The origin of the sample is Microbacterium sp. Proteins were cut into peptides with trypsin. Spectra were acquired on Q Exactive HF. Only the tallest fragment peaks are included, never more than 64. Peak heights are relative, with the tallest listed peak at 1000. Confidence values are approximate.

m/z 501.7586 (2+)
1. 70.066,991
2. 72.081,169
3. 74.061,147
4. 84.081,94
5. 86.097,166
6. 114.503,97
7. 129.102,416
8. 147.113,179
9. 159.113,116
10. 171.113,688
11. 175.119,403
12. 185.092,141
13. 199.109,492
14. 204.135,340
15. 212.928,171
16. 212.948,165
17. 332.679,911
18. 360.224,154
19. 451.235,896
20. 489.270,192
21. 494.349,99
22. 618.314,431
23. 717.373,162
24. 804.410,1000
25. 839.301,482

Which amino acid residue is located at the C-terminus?
Lysine (K)

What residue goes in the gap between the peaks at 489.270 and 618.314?
The residue matching the gap of 129.044 is glutamate (E), residue mass 129.043.

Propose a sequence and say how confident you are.
1. TPSVEEGVGK (confidence 99%)

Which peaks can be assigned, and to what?
y8 = 804.41 | imm P = 70.07 | y9++ = 451.24 | a2 = 171.11 | b2 = 199.11 | y6 = 618.31 | y1-H2O = 129.10 | y2 = 204.14 | y5 = 489.27 | y1 = 147.11 | imm V = 72.08 | y7 = 717.37 | y4 = 360.22 | a1 = 74.06 | PS internal = 185.09 | imm K-NH3 = 84.08

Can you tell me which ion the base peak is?
The peak at m/z 804.410 is assigned to y8, which represents the last 8 residues (SVEEGVGK), charge 1+.

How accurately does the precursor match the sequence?
The expected m/z is 501.7587, making the error -0.3 ppm.